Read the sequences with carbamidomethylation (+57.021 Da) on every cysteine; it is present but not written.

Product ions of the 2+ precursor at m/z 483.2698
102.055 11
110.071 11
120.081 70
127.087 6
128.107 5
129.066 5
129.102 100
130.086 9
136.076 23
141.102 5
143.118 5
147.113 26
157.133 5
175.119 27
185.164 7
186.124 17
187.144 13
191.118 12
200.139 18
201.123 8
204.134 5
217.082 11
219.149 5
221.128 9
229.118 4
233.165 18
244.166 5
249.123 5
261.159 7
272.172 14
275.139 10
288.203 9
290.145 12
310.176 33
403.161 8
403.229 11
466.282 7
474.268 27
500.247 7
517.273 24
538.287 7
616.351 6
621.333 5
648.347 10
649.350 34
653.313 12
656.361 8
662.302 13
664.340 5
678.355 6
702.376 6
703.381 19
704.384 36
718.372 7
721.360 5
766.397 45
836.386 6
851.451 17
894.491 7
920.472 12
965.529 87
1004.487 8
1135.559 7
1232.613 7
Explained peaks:
m/z 147.113: y1 +K
m/z 310.176: y2 +Y
m/z 538.287: y4 +LD
m/z 653.313: y5 +D
m/z 766.397: y6 +L
m/z 894.491: y7 +K
m/z 200.139: b2 +AK
m/z 656.361: b6
m/z 129.102: y1-H2O
m/z 130.086: y1-NH3
m/z 474.268: precursor-H2O++
m/z 965.529: precursor
m/z 136.076: Y immonium
Plausible peptides:
- AKLDLDYK, probability 0.99
Calculated mass: 964.5229 Da
Precursor mass error: +2.2 ppm
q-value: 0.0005
Neutral mass: 964.525 Da

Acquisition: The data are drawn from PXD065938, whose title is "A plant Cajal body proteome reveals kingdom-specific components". Organism(s): Nicotiana benthamiana. Sample details: material: leaf nuclear fractions and isolated Cajal bodies; extract: fluorescence-activated sorted nuclei and particles, crosslink reversed; method: label-free, Orbitrap Exploris 480, top20 HCD; pooled peak list. Proteins were digested with trypsin. Fragment m/z values are singly charged equivalents where a charge could be assigned, and as recorded otherwise.